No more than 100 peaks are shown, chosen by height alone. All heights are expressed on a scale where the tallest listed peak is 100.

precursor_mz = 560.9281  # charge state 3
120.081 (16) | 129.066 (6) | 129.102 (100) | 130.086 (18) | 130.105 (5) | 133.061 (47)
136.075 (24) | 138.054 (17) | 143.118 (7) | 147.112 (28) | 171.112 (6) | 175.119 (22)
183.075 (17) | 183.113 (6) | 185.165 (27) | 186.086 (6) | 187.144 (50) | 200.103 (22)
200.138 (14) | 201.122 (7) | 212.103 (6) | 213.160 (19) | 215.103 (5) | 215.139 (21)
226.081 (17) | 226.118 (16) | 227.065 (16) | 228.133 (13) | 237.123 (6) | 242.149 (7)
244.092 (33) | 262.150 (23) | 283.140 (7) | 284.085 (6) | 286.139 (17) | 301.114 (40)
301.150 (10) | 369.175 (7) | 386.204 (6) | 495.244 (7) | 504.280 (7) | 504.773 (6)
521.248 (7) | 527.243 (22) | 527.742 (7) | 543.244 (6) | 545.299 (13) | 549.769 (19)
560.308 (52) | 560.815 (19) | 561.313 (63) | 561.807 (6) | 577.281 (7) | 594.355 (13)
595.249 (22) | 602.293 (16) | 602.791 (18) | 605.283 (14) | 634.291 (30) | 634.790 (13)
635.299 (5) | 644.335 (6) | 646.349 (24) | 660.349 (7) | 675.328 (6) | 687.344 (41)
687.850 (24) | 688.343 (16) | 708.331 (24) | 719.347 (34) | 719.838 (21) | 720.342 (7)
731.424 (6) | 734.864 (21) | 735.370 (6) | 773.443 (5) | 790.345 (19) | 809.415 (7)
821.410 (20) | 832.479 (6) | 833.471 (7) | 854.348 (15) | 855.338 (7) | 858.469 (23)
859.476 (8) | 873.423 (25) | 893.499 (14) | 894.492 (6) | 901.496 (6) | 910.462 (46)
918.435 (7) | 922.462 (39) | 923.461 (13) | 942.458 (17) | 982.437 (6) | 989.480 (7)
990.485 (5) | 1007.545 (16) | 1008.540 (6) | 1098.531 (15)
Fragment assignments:
- 175.119: y1 +R
- 521.248: y4 +AM[+15.9949]Q
- 854.348: y7 +DAM[+15.9949]
- 982.437: y8 +K
- 527.243: y9++ +A
- 634.291: y11++ +DV
- 719.347: y13++ +GI
- 244.092: b2 +DQ
- 301.114: b3 +G
- 942.458: b9
- 790.345: y7-CH4SO
- 989.480: y9-CH4SO
- 495.244: y9-CH4SO++
- 602.293: y11-CH4SO++
- 687.344: y13-CH4SO++
- 226.081: b2-H2O
- 227.065: b2-NH3
- 284.085: b3-NH3
- 809.415: b8-H2O
- 527.742: y9++ isotope
- 602.791: y11-CH4SO++ isotope
- 634.790: y11++ isotope
- 687.850: y13-CH4SO++ isotope
- 990.485: y9-CH4SO isotope
Proposed peptide: DQGIDVAKDAM[+15.9949]AM[+15.9949]QR
Reliability: 0.99
Modifications: oxidation on M11 and oxidation on M13 | Theoretical neutral mass: 1679.7607 Da | Precursor mass error: +1.0 ppm | Species: Nasonia vitripennis | Order not fixed by the main ion series: D1-Q2, D5-V6, A10-M11, A12-Q14
Apparently also in the isolation window: TLLQEPQPTKDC[+57.0215]PR/3 at m/z 561.62, with b2 215.139, y5 675.328, y7 873.423, b9 1008.540, y9 1098.531

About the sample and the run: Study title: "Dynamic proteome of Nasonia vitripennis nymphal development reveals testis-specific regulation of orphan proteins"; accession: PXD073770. Sample origin: Nasonia vitripennis. For digestion, trypsin was used. What were the spectra measured on? Q Exactive HF.